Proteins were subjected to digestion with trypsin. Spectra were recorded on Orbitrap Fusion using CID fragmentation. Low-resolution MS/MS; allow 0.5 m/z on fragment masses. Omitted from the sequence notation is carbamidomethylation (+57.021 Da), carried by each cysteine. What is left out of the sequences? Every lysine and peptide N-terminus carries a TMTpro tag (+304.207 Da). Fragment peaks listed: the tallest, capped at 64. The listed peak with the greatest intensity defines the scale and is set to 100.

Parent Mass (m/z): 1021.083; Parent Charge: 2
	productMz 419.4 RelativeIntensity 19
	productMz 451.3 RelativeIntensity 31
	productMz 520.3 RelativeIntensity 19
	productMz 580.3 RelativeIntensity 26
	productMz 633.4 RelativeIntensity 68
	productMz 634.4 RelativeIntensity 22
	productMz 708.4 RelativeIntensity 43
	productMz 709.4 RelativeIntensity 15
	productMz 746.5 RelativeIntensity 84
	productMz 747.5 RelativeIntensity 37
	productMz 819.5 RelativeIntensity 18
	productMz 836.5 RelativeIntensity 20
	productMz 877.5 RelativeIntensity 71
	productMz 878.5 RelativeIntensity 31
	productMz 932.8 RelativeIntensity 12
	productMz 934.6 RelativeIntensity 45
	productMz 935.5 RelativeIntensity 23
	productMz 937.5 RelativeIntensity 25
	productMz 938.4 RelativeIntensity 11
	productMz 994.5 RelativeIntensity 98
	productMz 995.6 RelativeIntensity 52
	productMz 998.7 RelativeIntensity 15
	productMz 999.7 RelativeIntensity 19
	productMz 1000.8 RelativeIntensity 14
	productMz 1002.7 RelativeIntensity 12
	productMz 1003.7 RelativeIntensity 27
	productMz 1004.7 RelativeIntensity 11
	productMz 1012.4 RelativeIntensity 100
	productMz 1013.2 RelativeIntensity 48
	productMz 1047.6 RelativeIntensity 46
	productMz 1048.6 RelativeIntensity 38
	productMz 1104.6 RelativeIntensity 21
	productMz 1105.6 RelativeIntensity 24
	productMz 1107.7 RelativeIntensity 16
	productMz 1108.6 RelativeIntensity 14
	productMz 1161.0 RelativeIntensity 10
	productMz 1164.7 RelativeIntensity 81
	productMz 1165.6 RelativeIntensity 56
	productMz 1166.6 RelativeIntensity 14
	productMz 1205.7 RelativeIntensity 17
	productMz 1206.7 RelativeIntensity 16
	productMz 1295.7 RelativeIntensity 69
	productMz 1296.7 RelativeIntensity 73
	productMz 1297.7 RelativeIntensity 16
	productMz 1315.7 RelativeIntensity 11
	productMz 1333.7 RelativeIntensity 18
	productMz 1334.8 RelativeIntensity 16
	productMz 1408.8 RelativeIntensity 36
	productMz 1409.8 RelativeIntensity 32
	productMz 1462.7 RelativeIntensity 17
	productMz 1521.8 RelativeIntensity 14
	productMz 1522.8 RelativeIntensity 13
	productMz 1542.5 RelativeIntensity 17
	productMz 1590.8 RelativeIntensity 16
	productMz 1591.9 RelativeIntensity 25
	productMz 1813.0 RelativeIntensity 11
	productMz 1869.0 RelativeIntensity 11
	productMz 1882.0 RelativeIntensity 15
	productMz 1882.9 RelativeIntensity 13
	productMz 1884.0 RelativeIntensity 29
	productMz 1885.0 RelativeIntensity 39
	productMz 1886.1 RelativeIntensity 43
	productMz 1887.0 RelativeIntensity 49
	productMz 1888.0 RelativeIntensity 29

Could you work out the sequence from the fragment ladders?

For precursor m/z 1021.083 and charge 2+: neutral mass 2040.151 Da.

For the y series, read from the C-terminus and start from water plus a proton (19.018):
y1 451.3: +432.3 = K(+304.21)
y2 580.3: +129.0 = E
y ion 708.4: +128.1 = a gap that fits Q, or A + G (order open)
y ion 836.5: +128.1 = Q
y ion 937.5: +101.0 = T
y ion 994.5: +57.0 = G
y ion 1107.7: +113.2 = L/I
y ion 1164.7: +57.0 = G
y ion 1295.7: +131.0 = M
y ion 1408.8: +113.1 = L/I
y ion 1521.8: +113.0 = L/I
The whole peptide (MH+) lies 519.4 above the last y ion, matching a gap that fits N + T, or Q + S, after taking off the terminal +304.21 (order open)

b ions: N-terminus first, starting mass one proton (1.007):
b1 419.4: +418.4 = N with the terminal +304.21
b2 520.3: +100.9 = T
b3 633.4: +113.1 = L/I
b4 746.5: +113.1 = L/I
b5 877.5: +131.0 = M
b6 934.6: +57.1 = G
b7 1047.6: +113.0 = L/I
b8 1104.6: +57.0 = G
b9 1205.7: +101.1 = T
b10 1333.7: +128.0 = Q
b ion 1590.8: +257.1 = a gap that fits A + W, or C(+57.02) + P, or E + Q, or R + T (order open)
What is left from the last b ion to MH+ less water: 432.3 = K(+304.21)

These singly charged ions give only part of the sequence: NTLLMGLGTQ<128.1>EK. L = Leu or Ile.

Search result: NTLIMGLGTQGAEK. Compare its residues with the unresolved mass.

GA accounts for the 128.1 gap (calc. 128.059).
Calculated mass 2040.153 Da; observed 2040.151 Da.

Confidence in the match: secure
Interpreted peaks:
1012.4,prec-H2O++
994.5,y(7)
746.5,b(4)
1164.7,y(9)
877.5,b(5)
1295.7,y(10)
633.4,b(3)
1165.6,y(9) 13C
995.6,y(7) 13C
1047.6,b(7)
934.6,b(6)
708.4,y(4)
1048.6,b(7) 13C
747.5,b(4) 13C
1408.8,y(11)
1409.8,y(11) 13C
878.5,b(5) 13C
451.3,y(1)
580.3,y(2)
937.5,y(6)
935.5,b(6) 13C
1104.6,b(8)
836.5,y(5)
419.4,b(1)
520.3,b(2)
819.5,y(5)-NH3
1333.7,b(10)
1205.7,b(9)
1107.7,y(8)
1334.8,b(10) 13C
1590.8,b(13)
1206.7,b(9) 13C
709.4,y(4) 13C
1521.8,y(12)
1108.6,y(8) 13C
1522.8,y(12) 13C
1315.7,b(10)-H2O
938.4,y(6) 13C